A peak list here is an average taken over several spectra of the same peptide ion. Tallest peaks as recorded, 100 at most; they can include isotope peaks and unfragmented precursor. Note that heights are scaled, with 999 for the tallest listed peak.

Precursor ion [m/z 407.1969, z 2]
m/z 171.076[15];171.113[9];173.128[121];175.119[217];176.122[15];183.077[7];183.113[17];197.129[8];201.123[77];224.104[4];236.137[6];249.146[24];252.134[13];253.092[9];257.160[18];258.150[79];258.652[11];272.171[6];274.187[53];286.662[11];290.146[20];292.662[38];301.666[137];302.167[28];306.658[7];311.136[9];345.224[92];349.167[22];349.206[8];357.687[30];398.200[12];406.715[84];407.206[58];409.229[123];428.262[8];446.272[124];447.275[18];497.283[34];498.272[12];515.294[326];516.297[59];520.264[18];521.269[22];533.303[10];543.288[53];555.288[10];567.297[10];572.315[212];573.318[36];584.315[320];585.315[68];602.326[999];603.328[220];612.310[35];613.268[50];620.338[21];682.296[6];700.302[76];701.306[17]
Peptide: ISS[+79.9663]TAVR (firm)
PTMs: phosphorylation on S3; Elemental formula: C30H57N10O14P; Bond coverage: 6 of 6; Organism: Escherichia coli
Peak identities:
mz,ion
171.113,internal-AV
173.128,a2
175.119,y1
176.122,y1 M+1
183.113,b2-H2O
201.123,b2
257.160,y2-NH3
258.150,y5-H3PO4++
258.652,y5-H3PO4++ M+1
274.187,y2
301.666,y6-H3PO4++
302.167,y6-H3PO4++ M+1
345.224,y3
428.262,y4-H2O
446.272,y4
447.275,y4 M+1
515.294,y5-H3PO4
516.297,y5-H3PO4 M+1
602.326,y6-H3PO4
603.328,y6-H3PO4 M+1
613.268,y5
682.296,y6-H2O
700.302,y6
701.306,y6 M+1

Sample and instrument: The sample was sourced from Escherichia coli. Fragmentation method: HCD.